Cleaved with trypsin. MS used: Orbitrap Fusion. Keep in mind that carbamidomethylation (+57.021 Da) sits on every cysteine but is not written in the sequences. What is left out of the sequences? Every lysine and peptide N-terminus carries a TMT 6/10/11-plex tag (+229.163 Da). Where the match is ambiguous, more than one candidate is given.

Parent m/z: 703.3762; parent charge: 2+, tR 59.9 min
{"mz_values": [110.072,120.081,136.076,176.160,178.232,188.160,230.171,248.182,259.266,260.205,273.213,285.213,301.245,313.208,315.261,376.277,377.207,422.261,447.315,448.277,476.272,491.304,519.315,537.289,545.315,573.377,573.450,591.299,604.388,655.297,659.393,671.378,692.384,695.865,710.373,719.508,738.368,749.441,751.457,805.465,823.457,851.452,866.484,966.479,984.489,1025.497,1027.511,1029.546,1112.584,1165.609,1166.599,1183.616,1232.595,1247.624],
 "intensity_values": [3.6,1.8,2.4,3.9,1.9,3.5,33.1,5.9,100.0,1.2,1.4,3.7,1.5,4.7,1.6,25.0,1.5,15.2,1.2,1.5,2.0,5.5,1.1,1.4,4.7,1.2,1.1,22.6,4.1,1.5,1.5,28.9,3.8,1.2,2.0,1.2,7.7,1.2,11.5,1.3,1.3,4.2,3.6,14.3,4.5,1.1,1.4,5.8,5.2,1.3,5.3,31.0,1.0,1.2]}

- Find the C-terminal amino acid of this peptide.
  Lysine, written K.

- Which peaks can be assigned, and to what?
  376.28,y1
491.30,y2
604.39,y3
751.46,y4
866.48,y5
1029.55,y6
377.21,b1
655.30,b3
476.27,b2-CH4SO
591.30,b3-CH4SO
738.37,b4-CH4SO
851.45,b5-CH4SO
966.48,b6-CH4SO
671.38,precursor-CH4SO^2
120.08,F immonium
136.08,Y immonium
230.17,tag ion

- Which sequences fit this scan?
  M(ox)YDFLDK, probability 99%

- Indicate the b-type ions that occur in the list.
  b1 and b3.

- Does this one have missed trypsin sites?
  Missed cleavages: none.